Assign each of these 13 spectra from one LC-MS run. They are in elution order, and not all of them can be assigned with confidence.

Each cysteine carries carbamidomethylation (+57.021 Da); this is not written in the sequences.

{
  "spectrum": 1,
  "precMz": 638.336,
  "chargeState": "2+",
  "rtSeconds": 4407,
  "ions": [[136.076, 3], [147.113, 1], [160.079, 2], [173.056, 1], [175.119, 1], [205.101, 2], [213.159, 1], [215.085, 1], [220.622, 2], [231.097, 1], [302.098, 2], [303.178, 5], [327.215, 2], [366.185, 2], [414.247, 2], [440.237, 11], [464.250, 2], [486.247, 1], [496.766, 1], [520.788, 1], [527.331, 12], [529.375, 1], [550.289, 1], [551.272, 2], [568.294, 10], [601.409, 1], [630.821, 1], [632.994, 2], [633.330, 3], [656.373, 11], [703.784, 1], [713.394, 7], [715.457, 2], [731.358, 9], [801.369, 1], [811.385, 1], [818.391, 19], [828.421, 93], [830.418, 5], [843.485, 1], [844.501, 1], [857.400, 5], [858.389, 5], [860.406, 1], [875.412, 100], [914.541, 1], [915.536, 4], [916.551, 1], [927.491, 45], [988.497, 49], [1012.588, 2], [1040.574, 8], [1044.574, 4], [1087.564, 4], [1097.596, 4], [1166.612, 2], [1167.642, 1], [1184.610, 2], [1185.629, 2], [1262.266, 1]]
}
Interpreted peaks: 205.101 = a2, 843.485 = y8, 215.085 = b2-H2O, 147.113 = y1, 914.541 = y9, 529.375 = y5
Possible peptides:
#1 MTEAENAVAIVK, 90%
Share of listed intensity explained: 2%
Apparently also in the isolation window: RVASLEGDVLGSYQHGAR (3+), giving 175.119 = y1, 303.178 = y3, 327.215 = b3, 414.247 = b4, 440.237 = y4, 527.331 = b5, 568.294 = y5, 656.373 = b6, 713.394 = b7, 731.358 = y6, 818.391 = y7, 828.421 = b8, 875.412 = y8, 927.491 = b9, 988.497 = y9, 1040.574 = b10, 1087.564 = y10, 1097.596 = b11

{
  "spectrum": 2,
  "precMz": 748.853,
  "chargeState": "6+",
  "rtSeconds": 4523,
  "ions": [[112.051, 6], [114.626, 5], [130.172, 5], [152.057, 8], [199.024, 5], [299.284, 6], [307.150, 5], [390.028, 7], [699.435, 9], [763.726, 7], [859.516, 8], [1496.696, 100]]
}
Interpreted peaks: 1496.696 = b14
Possible peptides:
#1 ATDPNGIVENEVCPVFAARATSGLQVNSEEVMDYQWSEFK, 60%

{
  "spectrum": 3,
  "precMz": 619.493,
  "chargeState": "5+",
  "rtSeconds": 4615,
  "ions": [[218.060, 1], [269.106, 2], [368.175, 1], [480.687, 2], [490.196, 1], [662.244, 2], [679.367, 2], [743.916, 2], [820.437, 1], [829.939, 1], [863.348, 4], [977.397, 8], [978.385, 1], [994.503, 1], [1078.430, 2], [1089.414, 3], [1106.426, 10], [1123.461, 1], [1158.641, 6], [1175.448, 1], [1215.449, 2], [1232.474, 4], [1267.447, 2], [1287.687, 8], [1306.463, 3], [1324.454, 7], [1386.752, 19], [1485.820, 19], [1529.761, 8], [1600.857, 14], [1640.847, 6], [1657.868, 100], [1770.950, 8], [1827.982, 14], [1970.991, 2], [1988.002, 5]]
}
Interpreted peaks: 1657.868 = y14, 1485.820 = y12, 1386.752 = y11, 1600.857 = y13, 1827.982 = y16, 1106.426 = b9, 1287.687 = y10, 1770.950 = y15, 977.397 = b8, 1158.641 = y9, 1640.847 = y14-NH3, 1988.002 = y17, 863.348 = b7, 1306.463 = b11-NH3, 1089.414 = b9-NH3, 1970.991 = y17-NH3, 1078.430 = a9, 480.687 = b8-NH3^2, 269.106 = b2, 662.244 = b11^2, 820.437 = y14-H2O^2, 368.175 = b3, 218.060 = internal CG, 994.503 = y17^2
Possible peptides:
#1 MHVHDENNECGIGDVVEIRECRPLSK, 99%
Share of listed intensity explained: 88%

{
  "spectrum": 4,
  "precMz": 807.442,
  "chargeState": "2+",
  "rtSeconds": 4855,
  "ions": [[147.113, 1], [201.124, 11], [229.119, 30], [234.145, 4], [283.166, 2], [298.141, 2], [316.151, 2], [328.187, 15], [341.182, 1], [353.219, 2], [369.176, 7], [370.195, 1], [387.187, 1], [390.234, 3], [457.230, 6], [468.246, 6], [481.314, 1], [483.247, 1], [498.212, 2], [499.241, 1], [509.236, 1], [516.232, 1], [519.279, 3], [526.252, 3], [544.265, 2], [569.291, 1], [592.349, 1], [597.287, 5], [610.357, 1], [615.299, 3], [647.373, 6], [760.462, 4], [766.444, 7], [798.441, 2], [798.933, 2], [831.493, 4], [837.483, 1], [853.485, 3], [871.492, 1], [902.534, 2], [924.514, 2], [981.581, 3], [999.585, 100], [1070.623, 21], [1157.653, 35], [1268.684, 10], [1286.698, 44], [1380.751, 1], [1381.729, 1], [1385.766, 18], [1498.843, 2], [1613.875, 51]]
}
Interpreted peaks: 999.585 = y10, 1613.875 = p, 1286.698 = y13, 1157.653 = y12, 229.119 = b2, 1070.623 = y11, 1385.766 = y14, 328.187 = b3, 201.124 = a2, 1268.684 = y13-H2O, 647.373 = y6, 457.230 = b4, 597.287 = b6-H2O, 831.493 = y8, 760.462 = y7, 234.145 = y2, 526.252 = b5-H2O, 519.279 = y5, 615.299 = b6, 981.581 = y10-H2O, 390.234 = y4, 544.265 = b5, 902.534 = y9, 798.933 = p-NH3^2, 1498.843 = y15, 316.151 = internal VES, 298.141 = internal VES-H2O, 353.219 = internal PAAL, 798.441 = p-H2O^2, 481.314 = internal PAALK, 1380.751 = b14, 610.357 = internal PAALKE, 387.187 = internal VESA, 147.113 = y1
Possible peptides:
#1 DLVESAPAALKEGVSK, 99%
Share of listed intensity explained: 91%

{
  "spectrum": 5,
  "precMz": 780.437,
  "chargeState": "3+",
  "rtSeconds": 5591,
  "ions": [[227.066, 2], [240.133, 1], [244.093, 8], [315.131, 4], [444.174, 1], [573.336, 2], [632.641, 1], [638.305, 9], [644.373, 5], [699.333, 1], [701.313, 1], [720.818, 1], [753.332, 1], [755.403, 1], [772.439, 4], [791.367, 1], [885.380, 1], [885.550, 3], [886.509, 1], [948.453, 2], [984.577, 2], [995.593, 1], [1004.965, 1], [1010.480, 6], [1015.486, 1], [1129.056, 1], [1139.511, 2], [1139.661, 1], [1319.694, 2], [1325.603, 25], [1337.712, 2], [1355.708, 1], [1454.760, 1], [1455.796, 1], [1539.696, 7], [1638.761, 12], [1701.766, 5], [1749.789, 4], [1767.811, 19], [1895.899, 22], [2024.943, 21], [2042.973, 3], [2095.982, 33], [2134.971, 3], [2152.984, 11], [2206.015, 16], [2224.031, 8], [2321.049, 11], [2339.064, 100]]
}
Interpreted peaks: 644.373 = y7, 772.439 = y8, 1337.712 = b14-H2O, 573.336 = y6, 984.577 = y10, 1355.708 = b14, 755.403 = y8-NH3, 1139.661 = b12, 1454.760 = b15, 995.593 = b10
Possible peptides:
#1 KPLIISGTNAGSSEVIQAAANVAK, 90%
Share of listed intensity explained: 5%

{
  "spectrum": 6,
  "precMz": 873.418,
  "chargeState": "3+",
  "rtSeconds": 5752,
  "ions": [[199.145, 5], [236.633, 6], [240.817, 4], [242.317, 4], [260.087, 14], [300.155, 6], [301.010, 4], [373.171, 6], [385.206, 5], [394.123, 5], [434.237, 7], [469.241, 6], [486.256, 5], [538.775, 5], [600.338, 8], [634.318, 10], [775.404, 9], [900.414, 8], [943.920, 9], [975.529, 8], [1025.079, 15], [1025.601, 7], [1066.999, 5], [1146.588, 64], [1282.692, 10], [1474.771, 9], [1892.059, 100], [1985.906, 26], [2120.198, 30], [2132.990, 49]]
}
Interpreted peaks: 2132.990 = y20, 1985.906 = y19, 260.087 = b3, 634.318 = y5, 943.920 = y18^2, 900.414 = y17^2, 373.171 = b4, 486.256 = b5, 1066.999 = y20^2
Possible peptides:
#1 SGDLLFVSGQVGSHTDGTPEPDFQK, 90%
Share of listed intensity explained: 29%

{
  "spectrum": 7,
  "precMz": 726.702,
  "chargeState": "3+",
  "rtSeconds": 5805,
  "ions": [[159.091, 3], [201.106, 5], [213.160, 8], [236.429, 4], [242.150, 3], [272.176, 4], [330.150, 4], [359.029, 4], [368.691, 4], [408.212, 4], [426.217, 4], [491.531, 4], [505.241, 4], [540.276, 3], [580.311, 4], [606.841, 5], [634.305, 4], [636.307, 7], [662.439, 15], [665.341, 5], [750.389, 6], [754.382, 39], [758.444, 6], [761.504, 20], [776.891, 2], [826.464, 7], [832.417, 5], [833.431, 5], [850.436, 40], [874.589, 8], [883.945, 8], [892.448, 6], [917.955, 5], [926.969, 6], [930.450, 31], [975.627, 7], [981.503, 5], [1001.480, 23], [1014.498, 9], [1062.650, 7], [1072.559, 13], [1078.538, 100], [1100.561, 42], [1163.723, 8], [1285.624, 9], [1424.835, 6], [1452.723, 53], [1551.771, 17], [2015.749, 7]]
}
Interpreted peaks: 1078.538 = y9, 1100.561 = b10, 850.436 = y7, 930.450 = b8, 1001.480 = b9, 1072.559 = a10, 636.307 = y5, 832.417 = y7-H2O, 833.431 = y7-NH3, 408.212 = b7^2, 580.311 = y10-H2O^2, 242.150 = internal QL
Possible peptides:
#1 MGRTQLQDAVPMTLGQEFR, 90%
Share of listed intensity explained: 46%
Apparently also in the isolation window: RLPDNSAPYTSTIVFLVRK (3+), giving 754.382 = b7, 761.504 = y6, 874.589 = y7, 975.627 = y8, 1014.498 = b9

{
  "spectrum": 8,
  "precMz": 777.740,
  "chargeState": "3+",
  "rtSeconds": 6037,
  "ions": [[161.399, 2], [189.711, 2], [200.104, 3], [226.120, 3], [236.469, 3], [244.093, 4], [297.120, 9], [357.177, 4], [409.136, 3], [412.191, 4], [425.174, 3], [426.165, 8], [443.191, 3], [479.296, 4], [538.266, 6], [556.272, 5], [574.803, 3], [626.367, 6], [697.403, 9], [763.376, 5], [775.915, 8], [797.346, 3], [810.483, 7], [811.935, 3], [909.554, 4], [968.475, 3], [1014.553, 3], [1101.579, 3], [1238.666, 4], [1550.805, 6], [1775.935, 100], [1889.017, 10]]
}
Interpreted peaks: 1775.935 = y17, 1889.017 = y18, 297.120 = b3-NH3, 697.403 = y6, 775.915 = y14^2, 426.165 = b4-NH3, 810.483 = y7, 538.266 = b5-H2O, 1550.805 = y14, 626.367 = y5, 556.272 = b5, 763.376 = b8-H2O, 244.093 = internal NE, 357.177 = internal NEL, 1238.666 = y11, 479.296 = y4, 909.554 = y8, 443.191 = b4, 226.120 = internal PGA, 425.174 = b4-H2O, 200.104 = b2
Possible peptides:
#1 QANELPGAPSQEEAVIAFGKFK, 90%
Share of listed intensity explained: 87%

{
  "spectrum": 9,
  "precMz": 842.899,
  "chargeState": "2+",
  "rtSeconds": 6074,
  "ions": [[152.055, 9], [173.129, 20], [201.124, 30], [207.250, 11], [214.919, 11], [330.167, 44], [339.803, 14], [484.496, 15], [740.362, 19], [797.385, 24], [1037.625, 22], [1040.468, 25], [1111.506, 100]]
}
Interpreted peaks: 1111.506 = y10, 330.167 = b3, 201.124 = b2, 1040.468 = y9, 797.385 = y7, 173.129 = a2, 740.362 = y6
Possible peptides:
#1 SLEMIAENGPDAFYK, 90%
Share of listed intensity explained: 76%

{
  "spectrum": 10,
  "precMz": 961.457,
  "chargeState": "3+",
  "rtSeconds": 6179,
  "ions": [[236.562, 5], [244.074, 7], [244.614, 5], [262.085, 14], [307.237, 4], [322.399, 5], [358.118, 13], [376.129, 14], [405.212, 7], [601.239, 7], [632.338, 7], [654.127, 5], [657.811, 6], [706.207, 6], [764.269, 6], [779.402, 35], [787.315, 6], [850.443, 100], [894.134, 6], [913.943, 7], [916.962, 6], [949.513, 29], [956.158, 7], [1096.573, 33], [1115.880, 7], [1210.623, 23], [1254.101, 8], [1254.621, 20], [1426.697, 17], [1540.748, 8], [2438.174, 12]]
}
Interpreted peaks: 850.443 = y7, 779.402 = y6, 1096.573 = y9, 949.513 = y8, 1210.623 = y10, 1426.697 = y12, 376.129 = b3, 262.085 = b2, 358.118 = b3-H2O, 1254.101 = y21^2, 1540.748 = y13, 632.338 = y5, 405.212 = y3, 244.074 = b2-H2O, 601.239 = b5, 787.315 = b6
Possible peptides:
#1 CTNPQWKEQGLNSENFVAFNLTER, 99%
Share of listed intensity explained: 75%

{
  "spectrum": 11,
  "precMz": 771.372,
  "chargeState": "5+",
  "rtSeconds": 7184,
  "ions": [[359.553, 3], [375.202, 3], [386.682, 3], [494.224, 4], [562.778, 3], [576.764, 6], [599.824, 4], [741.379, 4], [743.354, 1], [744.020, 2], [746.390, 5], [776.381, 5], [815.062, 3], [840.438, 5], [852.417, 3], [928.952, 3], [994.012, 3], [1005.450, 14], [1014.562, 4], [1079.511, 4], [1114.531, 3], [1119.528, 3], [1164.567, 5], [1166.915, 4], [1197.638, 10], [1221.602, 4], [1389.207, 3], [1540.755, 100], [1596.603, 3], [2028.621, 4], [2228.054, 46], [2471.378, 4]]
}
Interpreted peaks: 2228.054 = y20, 1005.450 = b10, 576.764 = b11^2, 776.381 = y21^3, 494.224 = b10-H2O^2, 928.952 = y16^2, 1114.531 = y20^2, 375.202 = internal FIN, 386.682 = b8-H2O^2, 743.354 = y20^3
Possible peptides:
#1 TADKDSATSQFFINVADNAFLDHGQRDFGYAVFGK, 60%

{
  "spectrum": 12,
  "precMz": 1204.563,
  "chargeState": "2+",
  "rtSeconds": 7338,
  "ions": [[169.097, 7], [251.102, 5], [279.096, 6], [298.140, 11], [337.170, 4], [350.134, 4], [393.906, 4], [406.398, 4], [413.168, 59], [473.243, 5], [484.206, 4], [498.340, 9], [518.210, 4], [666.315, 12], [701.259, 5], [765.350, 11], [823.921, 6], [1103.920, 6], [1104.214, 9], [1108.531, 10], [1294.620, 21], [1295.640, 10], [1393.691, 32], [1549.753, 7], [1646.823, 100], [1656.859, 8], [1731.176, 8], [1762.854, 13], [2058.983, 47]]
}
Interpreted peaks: 1646.823 = y14, 413.168 = internal PAED, 2058.983 = y18, 1393.691 = y11, 1294.620 = y10, 298.140 = internal PAE, 765.350 = y5, 1108.531 = y8, 169.097 = internal AP, 1549.753 = y13, 279.096 = b2, 823.921 = y14^2, 473.243 = y3, 251.102 = a2, 350.134 = b3
Possible peptides:
#1 DYAPAEDPGVVSVTEIYEYYK, 90%
Share of listed intensity explained: 77%

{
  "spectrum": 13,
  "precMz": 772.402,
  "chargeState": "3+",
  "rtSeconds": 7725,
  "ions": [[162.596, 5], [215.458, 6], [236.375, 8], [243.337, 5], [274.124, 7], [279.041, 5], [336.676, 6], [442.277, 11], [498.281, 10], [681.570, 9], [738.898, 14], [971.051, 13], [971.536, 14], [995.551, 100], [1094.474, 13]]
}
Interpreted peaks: 995.551 = y9, 1094.474 = b12, 442.277 = y4, 498.281 = y9^2
Possible peptides:
#1 MTGGGFGGCVVALIPEDLVPAVR, 60%

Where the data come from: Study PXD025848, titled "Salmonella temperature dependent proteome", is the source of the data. Source organism: Salmonella enterica subsp. enterica serovar Typhimurium str. 14028S. The study examines how Salmonella Typhimurium adapts its proteome to growth outside the host, combining nutrient-rich (LB) or minimal (PCN) medium with growth temperatures from 8 °C to 37 °C. Whole-cell lysates of wild-type cultures at late-log phase were analysed by label-free quantification, with three biological replicates per condition. Each lower temperature was compared with 37 °C in the same medium. Recorded for this sample: strain: 14028s (NCTC 12023); genotype: wild type; material: whole cell lysate; treatment: growth temperature 20 °C; medium: LB medium. Digestion enzyme: trypsin. Mass spectrometer: Q Exactive.